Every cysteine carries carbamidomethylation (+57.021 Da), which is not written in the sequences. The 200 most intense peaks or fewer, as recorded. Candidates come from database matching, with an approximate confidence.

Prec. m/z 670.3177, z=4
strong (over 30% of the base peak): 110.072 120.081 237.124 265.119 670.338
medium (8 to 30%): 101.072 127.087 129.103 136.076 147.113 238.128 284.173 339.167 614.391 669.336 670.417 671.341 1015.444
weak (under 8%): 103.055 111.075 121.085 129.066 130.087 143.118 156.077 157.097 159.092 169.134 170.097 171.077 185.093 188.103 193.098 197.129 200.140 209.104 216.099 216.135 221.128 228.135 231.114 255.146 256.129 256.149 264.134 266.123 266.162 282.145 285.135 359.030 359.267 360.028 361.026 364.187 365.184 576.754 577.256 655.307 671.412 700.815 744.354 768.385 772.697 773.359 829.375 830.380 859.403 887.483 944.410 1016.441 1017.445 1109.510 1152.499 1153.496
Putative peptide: TYVPPSTSQGLFTFHADWCQAHK
Est. probability: 0.99
PTMs: only the fixed ones; Chemical formula: C122H172N32O35S; Theoretical neutral mass: 2677.2384 Da; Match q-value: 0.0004; From protein: Afamin (AFM, F7B3I5); Protein's organism: Equus caballus; Measured neutral mass: 2677.242 Da
Fragment ions:
m/z 101.072: imm(Q)
m/z 110.072: imm(H)
m/z 111.075: imm(H) isotope
m/z 120.081: imm(F)
m/z 121.085: imm(F) isotope
m/z 129.103: y1-H2O
m/z 130.087: y1-NH3
m/z 136.076: imm(Y)
m/z 147.113: y1
m/z 157.097: internal PS-CO
m/z 159.092: imm(W)
m/z 169.134: internal VP-CO
m/z 185.093: internal PS
m/z 188.103: internal SQ-CO
m/z 197.129: internal VP
m/z 209.104: internal HA
m/z 216.099: internal SQ
m/z 237.124: a2
m/z 238.128: a2 isotope
m/z 264.134: internal PPS-H2O
m/z 265.119: b2
m/z 266.123: b2 isotope
m/z 266.162: y2-H2O
m/z 282.145: internal PPS
m/z 284.173: y2
m/z 285.135: internal FH
m/z 364.187: b3
m/z 576.754: y9++
m/z 577.256: y9++ isotope
m/z 700.815: y11++
m/z 829.375: y6
m/z 830.380: y6 isotope
m/z 859.403: y14++
m/z 944.410: y7
m/z 1015.444: y8
m/z 1016.441: y8 isotope
m/z 1017.445: y8 2nd isotope
m/z 1109.510: y19++
m/z 1152.499: y9
m/z 1153.496: y9 isotope

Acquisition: Organism: Equus caballus. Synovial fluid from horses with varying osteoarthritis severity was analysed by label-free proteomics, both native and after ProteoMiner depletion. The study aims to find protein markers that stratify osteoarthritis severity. Recorded for this sample: material: synovial fluid; extract: ProteoMiner depleted. The sample was digested using trypsin. Instrument = Q Exactive.